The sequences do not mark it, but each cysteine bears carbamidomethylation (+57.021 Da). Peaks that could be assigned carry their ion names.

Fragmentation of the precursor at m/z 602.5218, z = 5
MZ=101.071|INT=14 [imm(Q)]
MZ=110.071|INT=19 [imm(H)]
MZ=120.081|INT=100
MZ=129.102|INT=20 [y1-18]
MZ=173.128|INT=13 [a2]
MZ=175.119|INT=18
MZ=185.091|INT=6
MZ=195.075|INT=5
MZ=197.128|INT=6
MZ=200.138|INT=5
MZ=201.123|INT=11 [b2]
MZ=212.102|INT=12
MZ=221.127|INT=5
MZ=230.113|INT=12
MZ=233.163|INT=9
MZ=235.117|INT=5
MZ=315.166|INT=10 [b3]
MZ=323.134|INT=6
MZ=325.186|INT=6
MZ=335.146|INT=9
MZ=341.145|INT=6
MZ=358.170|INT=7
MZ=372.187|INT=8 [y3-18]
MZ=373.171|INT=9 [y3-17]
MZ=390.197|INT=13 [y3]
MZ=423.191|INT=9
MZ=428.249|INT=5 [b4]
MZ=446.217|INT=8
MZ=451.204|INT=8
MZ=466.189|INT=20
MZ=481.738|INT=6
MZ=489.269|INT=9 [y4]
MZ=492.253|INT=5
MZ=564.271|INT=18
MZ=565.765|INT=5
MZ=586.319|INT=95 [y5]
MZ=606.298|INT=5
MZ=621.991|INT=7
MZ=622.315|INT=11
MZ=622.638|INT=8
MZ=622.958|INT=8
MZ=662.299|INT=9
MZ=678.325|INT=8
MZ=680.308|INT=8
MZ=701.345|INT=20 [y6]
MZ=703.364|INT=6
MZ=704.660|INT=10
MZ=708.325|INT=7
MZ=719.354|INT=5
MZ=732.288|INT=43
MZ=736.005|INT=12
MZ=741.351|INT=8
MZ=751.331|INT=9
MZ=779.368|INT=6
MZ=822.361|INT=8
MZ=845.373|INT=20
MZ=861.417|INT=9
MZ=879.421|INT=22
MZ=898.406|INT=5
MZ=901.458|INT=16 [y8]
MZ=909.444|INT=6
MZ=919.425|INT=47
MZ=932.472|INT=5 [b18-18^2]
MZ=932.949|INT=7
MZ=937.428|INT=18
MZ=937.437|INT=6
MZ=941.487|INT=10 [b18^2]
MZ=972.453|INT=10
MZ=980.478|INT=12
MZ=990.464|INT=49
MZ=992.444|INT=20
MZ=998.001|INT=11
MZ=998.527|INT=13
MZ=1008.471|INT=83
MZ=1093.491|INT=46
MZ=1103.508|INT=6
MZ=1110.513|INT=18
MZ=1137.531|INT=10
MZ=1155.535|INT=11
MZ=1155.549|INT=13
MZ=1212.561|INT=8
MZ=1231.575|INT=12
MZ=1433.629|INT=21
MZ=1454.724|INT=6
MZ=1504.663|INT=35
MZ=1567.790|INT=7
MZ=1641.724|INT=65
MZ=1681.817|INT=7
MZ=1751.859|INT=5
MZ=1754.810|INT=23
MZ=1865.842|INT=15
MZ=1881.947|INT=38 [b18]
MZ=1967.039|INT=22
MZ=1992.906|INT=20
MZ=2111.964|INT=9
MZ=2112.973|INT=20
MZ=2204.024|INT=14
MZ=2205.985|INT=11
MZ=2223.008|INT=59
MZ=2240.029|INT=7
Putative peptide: LSNLVGKPSENHPLHNSGLLSLDPVQDK
Certainty: very likely
Mass error: -0.0 ppm
Matched intensity: 20%
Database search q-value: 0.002
Observed mass: 3007.573 Da
Stretches of unproven order: L1-S2, V5-G18, S21-L22, Q26-K28

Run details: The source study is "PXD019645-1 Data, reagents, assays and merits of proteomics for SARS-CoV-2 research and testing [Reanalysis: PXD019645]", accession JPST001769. The proteins had been digested by trypsin. Acquired on Orbitrap Fusion Lumos.